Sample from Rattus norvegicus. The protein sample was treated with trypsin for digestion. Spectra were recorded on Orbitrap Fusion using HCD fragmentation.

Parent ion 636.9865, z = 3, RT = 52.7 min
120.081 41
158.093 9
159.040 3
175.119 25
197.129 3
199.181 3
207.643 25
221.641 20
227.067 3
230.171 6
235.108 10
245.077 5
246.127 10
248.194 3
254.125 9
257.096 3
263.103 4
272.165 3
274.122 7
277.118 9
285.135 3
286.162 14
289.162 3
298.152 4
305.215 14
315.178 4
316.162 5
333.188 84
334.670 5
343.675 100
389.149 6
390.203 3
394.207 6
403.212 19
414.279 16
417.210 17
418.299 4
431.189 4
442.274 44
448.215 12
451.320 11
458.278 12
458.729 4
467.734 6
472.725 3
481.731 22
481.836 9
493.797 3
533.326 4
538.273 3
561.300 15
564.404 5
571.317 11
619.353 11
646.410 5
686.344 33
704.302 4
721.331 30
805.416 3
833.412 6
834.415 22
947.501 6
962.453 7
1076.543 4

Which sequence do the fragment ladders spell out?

The neutral mass of the precursor (m/z 636.9865, 3+) is 1907.938 Da.

From a start of water plus a proton (19.018), the y ions read from the C-terminal end:
y1 175.119: +156.101 = R
y3 333.188: +158.069 = possibly A + S, or G + T (order not shown)
y4 448.215: +115.027 = D
y5 561.300: +113.085 = L/I
y6 721.331: +160.031 = C(+57.02)
y7 834.415: +113.084 = L/I
y8 947.501: +113.086 = L/I
y9 1076.543: +129.042 = E
Delta mass, final y ion to intact peptide (MH+): 832.40 = a gap (residues unknown)

b ions read from the N-terminal end; the starting point is a proton (1.007):
b1 442.274: +441.267 = H with the terminal +304.21
b2 571.317: +129.043 = E
b3 686.344: +115.027 = D
b4 833.412: +147.068 = F
b5 962.453: +129.041 = E

Partial sequence: [TMTpro]-HEDFELLC[Carbamidomethyl]LD[158.069 Da]R. Each L may be isoleucine.

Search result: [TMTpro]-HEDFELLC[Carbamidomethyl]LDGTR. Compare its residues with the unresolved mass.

The gap of 158.069 is GT, calculated 158.069.
The peptide's calculated mass is 1907.937 Da.

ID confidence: very high, 99%
Annotated peaks: 175.119 (y1), 333.188 (y3), 448.215 (y4), 561.300 (y5), 721.331 (y6), 834.415 (y7), 947.501 (y8), 1076.543 (y9), 442.274 (b1), 221.641 (b1^2+), 571.317 (b2), 286.162 (b2^2+), 686.344 (b3), 343.675 (b3^2+), 833.412 (b4), 417.210 (b4^2+), 962.453 (b5), 481.731 (b5^2+), 538.273 (b6^2+), 158.093 (y1-NH3), 315.178 (y3-H2O), 316.162 (y3-NH3), 431.189 (y4-NH3), 704.302 (y6-NH3), 334.670 (b3-H2O^2+), 472.725 (b5-H2O^2+), 414.279 (a1), 805.416 (a4), 227.067 (ED-H2O internal), 235.108 (DF-CO internal), 245.077 (ED internal), 246.127 (LC[Carbamidomethyl]-CO internal), 263.103 (DF internal), 274.122 (LC[Carbamidomethyl] internal), 277.118 (FE internal), 389.149 (C[Carbamidomethyl]LD internal), 390.203 (FEL internal), 120.081 (imm. F), 305.215 (cleaved tag)